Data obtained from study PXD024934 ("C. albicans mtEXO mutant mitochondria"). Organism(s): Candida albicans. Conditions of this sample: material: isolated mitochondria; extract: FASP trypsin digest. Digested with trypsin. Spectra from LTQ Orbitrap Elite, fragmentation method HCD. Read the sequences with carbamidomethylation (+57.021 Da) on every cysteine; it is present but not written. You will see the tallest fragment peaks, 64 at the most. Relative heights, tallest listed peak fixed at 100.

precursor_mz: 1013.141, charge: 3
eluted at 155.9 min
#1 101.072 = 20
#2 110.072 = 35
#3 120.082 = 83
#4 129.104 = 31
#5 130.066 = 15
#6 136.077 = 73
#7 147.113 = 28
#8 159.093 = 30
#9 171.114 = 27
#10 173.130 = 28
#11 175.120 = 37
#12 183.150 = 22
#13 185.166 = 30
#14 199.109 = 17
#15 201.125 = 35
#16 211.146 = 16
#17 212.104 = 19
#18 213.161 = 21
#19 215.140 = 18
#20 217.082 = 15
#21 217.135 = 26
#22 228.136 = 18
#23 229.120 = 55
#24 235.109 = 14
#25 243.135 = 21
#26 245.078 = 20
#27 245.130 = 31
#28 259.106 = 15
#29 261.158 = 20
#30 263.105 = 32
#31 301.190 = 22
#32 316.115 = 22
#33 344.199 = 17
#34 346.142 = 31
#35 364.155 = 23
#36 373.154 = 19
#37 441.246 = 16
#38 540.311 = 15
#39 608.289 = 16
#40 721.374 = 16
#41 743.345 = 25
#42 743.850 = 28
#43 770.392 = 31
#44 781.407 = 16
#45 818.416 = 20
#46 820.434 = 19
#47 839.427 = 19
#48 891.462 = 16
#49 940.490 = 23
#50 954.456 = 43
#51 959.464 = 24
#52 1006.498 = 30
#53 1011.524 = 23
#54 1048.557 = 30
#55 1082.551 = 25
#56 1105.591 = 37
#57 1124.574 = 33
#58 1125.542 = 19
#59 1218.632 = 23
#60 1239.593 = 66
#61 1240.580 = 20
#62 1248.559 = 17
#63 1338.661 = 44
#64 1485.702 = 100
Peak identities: 110.07 [Imm-H]; 120.08 [Imm-F]; 129.10 [y1-H2O]; 136.08 [Imm-Y]; 147.11 [y1]; 229.12 [y4-H2O 2+]; 235.11 [a2]; 261.16 [y2]; 263.11 [b2]; 316.12 [int(DEA)]; 346.14 [b3-H2O]; 364.16 [b3]; 770.39 [y7]; 940.49 [y9]; 1011.52 [y10]; 1082.55 [y11]
Top candidate: FDTVDEAVELAN[Deamidated]DSDYGLAAGIHSADVNK
Confidence: 35%
Other candidates: FDTVDEAVELANDSDYGLAAGIHSADVNK picked at isotope +1 [25%]; another sequence or form [40%]
Measured neutral mass: 3036.401 Da